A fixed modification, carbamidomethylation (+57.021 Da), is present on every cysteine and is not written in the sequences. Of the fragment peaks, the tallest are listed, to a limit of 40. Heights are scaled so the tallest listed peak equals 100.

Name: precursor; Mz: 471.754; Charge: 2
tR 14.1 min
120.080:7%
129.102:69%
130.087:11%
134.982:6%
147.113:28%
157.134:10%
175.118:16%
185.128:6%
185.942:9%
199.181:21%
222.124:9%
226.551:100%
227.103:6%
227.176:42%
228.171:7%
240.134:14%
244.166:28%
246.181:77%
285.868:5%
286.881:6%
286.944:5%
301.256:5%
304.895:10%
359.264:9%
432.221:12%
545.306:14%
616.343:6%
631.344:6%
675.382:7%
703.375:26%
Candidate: [Gln->pyro-Glu]-QKSALQER (high)
Mods: cyclisation to pyroglutamate on the N-terminus
Share of listed intensity explained: 17%
Cleavages seen: 5 of 7
Peak identities:
120.080:7% [none]
129.102:69% [none]
130.087:11% [none]
134.982:6% [none]
147.113:28% [none]
157.134:10% [none]
175.118:16% [y1]
185.128:6% [none]
185.942:9% [none]
199.181:21% [none]
222.124:9% [b2-H2O]
226.551:100% [none]
227.103:6% [none]
227.176:42% [none]
228.171:7% [none]
240.134:14% [b2]
244.166:28% [none]
246.181:77% [none]
285.868:5% [none]
286.881:6% [none]
286.944:5% [none]
301.256:5% [none]
304.895:10% [none]
359.264:9% [none]
432.221:12% [y3]
545.306:14% [y4]
616.343:6% [y5]
631.344:6% [none]
675.382:7% [none]
703.375:26% [y6]

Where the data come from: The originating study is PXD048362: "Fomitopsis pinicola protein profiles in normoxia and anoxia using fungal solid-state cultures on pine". The sample material stems from Fomitopsis pinicola. Protease for the digest: trypsin. MS instrument: Orbitrap Exploris 480.